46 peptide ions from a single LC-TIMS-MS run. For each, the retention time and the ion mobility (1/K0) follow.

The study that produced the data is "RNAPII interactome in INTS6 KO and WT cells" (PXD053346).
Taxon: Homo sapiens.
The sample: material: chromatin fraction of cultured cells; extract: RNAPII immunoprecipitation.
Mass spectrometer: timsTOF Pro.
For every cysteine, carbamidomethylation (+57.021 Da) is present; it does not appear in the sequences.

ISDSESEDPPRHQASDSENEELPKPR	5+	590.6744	11.4	0.864
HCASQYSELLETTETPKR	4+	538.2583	19.2	0.815
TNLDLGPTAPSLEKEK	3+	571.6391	20.7	0.842
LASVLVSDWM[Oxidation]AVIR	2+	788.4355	40.9	1.015
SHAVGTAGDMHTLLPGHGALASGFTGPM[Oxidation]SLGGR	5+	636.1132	26.9	0.944
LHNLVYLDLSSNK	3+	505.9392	26.3	0.784
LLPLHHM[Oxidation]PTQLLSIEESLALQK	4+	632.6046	33.4	0.893
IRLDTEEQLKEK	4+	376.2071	13.7	0.732
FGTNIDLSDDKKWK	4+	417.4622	20.2	0.733
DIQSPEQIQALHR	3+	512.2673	19.3	0.795
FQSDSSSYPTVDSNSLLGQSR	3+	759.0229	26.0	0.958
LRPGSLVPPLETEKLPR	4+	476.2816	25.3	0.833
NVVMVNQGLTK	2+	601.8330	18.2	0.890
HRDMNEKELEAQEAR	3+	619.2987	9.3	0.848
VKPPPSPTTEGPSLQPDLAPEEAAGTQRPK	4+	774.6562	20.8	0.947
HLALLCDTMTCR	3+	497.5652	23.4	0.747
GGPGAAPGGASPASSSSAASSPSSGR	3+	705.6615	10.2	0.956
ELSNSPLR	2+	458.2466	13.1	0.784
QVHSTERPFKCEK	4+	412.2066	6.2	0.717
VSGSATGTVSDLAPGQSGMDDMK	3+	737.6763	22.4	0.966
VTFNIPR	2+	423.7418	23.4	0.742
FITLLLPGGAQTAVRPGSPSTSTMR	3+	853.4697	33.3	1.063
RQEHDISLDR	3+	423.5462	8.8	0.740
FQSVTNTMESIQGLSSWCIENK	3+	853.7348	38.1	1.050
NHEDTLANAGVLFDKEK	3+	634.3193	22.2	0.929
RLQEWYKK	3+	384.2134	11.1	0.697
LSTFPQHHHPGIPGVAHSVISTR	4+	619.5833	18.5	0.917
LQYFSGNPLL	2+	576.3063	39.3	0.860
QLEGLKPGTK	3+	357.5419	10.2	0.721
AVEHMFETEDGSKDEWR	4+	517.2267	18.7	0.827
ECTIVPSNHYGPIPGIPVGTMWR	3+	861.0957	36.3	0.942
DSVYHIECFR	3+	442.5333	21.4	0.746
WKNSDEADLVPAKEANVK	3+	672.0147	16.1	0.920
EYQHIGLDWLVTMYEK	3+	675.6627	41.6	0.905
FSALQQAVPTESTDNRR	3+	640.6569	18.4	0.846
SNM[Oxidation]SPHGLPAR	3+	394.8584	8.2	0.750
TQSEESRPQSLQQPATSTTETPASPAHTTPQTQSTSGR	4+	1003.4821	13.2	0.955
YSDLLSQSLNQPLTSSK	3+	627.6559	29.2	0.807
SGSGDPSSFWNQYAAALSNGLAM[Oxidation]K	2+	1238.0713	41.9	1.234
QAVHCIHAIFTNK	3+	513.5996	15.7	0.789
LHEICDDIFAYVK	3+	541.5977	32.5	0.804
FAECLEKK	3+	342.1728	10.7	0.669
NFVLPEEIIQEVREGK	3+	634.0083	39.6	0.838
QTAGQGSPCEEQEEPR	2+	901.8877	8.6	1.016
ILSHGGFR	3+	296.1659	10.7	0.701
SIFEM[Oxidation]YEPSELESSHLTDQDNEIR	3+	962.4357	30.5	1.001